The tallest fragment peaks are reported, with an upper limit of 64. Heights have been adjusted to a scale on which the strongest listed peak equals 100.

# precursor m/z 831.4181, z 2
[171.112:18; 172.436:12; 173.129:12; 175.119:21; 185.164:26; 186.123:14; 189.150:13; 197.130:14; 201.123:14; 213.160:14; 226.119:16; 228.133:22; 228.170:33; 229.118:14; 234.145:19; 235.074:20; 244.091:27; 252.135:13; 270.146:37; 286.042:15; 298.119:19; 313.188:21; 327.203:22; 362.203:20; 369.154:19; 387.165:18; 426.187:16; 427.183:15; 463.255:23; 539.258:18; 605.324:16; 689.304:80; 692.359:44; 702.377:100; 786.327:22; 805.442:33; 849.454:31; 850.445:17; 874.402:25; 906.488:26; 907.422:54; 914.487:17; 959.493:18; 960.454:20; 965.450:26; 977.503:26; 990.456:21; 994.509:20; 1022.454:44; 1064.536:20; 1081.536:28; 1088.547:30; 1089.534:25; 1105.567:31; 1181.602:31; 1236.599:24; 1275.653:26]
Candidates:
1. EWAGIQQFPAATQSK (99%)
Monoisotopic mass: 1660.8209 Da; Intensity explained: 30%; Backbone bonds with an ion: 9 of 14; Measured neutral mass: 1660.822 Da; Stretches of unproven order: E1-A3, G4-I5, S14-K15
Peak annotations: 234.145 = y2+ | 362.203 = y3+ | 463.255 = y4+ | 605.324 = y6+ | 702.377 = y7+ | 849.454 = y8+ | 977.503 = y9+ | 1105.567 = y10+ | 1275.653 = y12+ | 387.165 = b3+ | 960.454 = b8+ | 959.493 = y9-H2O+ | 1088.547 = y10-NH3+ | 298.119 = b2-H2O+ | 369.154 = b3-H2O+ | 539.258 = b5-H2O+

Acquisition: The biological source of the sample is Nicotiana benthamiana. The sample: material: leaf; treatment: biotin labelling; time: 30 min; extract: streptavidin enrichment of biotinylated proteins. Proteolysis: trypsin. The mass spectrometer used was Q Exactive, with HCD as the fragmentation method.